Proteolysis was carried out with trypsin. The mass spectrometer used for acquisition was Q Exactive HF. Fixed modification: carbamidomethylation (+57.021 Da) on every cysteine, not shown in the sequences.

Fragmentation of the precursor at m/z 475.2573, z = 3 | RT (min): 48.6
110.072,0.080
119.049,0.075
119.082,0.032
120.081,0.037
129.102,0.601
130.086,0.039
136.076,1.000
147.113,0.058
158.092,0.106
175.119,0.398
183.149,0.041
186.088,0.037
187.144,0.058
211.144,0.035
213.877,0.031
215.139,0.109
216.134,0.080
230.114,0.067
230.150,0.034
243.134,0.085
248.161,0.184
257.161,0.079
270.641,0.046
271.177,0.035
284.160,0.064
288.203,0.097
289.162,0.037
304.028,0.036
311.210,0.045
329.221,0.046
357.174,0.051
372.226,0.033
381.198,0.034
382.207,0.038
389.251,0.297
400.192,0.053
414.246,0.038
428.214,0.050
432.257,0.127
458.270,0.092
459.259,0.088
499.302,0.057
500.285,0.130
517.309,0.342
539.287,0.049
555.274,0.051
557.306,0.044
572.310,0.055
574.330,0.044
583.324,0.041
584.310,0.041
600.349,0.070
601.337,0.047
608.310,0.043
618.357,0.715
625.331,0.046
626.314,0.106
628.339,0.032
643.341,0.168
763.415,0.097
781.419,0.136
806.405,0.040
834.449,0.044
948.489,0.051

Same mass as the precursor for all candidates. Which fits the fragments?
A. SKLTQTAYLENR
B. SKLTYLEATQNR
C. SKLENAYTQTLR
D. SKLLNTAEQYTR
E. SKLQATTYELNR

SKLENAYTQTLR, candidate C. Match counts for b and y ions: 5 for A, 5 for B, 10 for C, 4 for D and 5 for E.

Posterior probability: 98%
Peaks accounted for: 136.08 is immonium Y, 158.09 is y1-NH3, 175.12 is y1, 186.09 is int. NA, 187.14 is int. TL-CO, 215.14 is int. TL, 216.13 is b2, 230.11 is int. TQ, 243.13 is int. LE, 271.18 is y2-NH3, 288.20 is y2, 311.21 is b3-H2O, 329.22 is b3, 357.17 is int. LEN, 372.23 is y3-NH3, 382.21 is y6-H2O²⁺, 389.25 is y3, 428.21 is int. LENA, 499.30 is y4-H2O, 500.29 is y4-NH3, 517.31 is y4, 555.27 is b5-NH3, 600.35 is y5-H2O, 618.36 is y5, 626.31 is b6-NH3, 643.34 is b6, 763.42 is y6-H2O, 781.42 is y6, 806.41 is b7, 834.45 is y7-H2O, 948.49 is y8-H2O